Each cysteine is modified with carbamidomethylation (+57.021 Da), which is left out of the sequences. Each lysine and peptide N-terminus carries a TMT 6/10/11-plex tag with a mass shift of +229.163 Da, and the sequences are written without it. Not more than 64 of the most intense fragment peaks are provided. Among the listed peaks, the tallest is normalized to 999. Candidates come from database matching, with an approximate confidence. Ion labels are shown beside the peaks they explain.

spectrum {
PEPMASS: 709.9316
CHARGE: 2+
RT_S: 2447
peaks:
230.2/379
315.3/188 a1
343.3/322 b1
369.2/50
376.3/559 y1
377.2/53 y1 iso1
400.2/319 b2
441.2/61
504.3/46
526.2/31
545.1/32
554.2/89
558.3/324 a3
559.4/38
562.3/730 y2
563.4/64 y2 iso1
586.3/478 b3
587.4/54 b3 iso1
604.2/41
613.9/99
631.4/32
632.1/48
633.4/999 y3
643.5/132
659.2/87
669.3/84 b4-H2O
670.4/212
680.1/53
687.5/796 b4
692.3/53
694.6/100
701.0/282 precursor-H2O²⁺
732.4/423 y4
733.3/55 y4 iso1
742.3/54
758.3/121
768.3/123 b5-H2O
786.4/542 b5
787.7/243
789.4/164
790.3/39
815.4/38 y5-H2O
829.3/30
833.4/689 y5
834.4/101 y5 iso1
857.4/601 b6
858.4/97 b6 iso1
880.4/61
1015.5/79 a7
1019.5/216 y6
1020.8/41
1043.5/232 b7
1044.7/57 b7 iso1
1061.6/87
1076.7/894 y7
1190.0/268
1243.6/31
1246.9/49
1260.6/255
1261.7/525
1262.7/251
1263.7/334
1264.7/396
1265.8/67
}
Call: LGWTVAWK (0.99)
Mods: only the fixed ones
Calculated monoisotopic mass: 1417.8488 Da
Precursor mass error: -0.1 ppm
Bond coverage: 7 of 7
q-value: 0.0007
Protein match: Streptavidin (P22629)
Residues whose order the peaks leave open: none

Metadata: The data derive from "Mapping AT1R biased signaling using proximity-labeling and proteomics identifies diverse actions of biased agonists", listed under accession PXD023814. Species of origin: Homo sapiens. Recorded for this sample: material: cells (streptavidin-enriched proximity-labeled proteins); genotype: doxycycline-inducible AT1R-APEX overexpression; extract: biotin-streptavidin enrichment; method: TMT multiplexed labeling, Orbitrap. Digestion was done with trypsin. Fragmentation: CID. Fragment m/z values are accurate only to about 0.5.